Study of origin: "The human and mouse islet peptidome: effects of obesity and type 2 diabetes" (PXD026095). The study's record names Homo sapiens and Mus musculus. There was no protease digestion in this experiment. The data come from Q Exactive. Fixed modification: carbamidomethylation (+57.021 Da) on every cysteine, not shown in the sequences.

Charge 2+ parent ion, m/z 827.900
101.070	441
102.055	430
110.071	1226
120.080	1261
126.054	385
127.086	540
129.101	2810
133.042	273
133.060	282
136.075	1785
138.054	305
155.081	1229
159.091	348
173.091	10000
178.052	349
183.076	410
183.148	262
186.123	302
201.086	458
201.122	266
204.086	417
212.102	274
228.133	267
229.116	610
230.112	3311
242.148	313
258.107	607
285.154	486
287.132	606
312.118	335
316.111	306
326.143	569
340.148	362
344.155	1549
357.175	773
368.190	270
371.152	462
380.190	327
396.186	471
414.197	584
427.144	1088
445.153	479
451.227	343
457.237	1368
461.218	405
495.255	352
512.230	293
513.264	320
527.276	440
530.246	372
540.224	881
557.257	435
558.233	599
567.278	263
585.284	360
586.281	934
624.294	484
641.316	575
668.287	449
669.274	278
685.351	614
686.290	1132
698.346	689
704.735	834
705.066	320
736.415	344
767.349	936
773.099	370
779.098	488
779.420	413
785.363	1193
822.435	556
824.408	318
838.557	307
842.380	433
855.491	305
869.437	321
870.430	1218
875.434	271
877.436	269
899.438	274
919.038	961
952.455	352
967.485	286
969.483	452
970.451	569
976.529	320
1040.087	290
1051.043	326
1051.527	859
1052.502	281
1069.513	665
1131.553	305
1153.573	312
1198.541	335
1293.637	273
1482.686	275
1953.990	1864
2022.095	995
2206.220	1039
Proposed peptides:
  EAEDLQVGQVELGGGPG	99%
Mods: none
Chemical formula: C69H111N19O28
Protein match: Insulin (INS, P01308)
Taxon: Homo sapiens
Precursor neutral mass: 1653.785 Da
Order not shown by the fragments: E1-A2, E3-D4, P16-G17
Ion assignments: 101.070 -> Q immonium, 102.055 -> a1, 155.081 -> y2-18, 173.091 -> y2, 183.076 -> b2-18, 201.086 -> b2, 201.122 -> int. DL-28, 212.102 -> y3-18, 228.133 -> int. QV, 229.116 -> int. DL, 230.112 -> y3, 242.148 -> int. LQ, 285.154 -> int. QVG, 287.132 -> y4, 312.118 -> b3-18, 316.111 -> int. AED, 344.155 -> y5, 357.175 -> int. DLQ, 414.197 -> int. GQVE, 427.144 -> b4-18, 445.153 -> b4, 457.237 -> y6, 530.246 -> a5, 540.224 -> b5-18, 558.233 -> b5, 586.281 -> y7, 668.287 -> b6-18, 669.274 -> b6-17, 685.351 -> y8, 686.290 -> b6, 767.349 -> b7-18, 785.363 -> b7, 842.380 -> b8, 870.430 -> y10, 952.455 -> y11-17, 969.483 -> y11, 970.451 -> b9, 1052.502 -> b10-17, 1069.513 -> b10, 1198.541 -> b11, 1293.637 -> b12-18, 1482.686 -> b15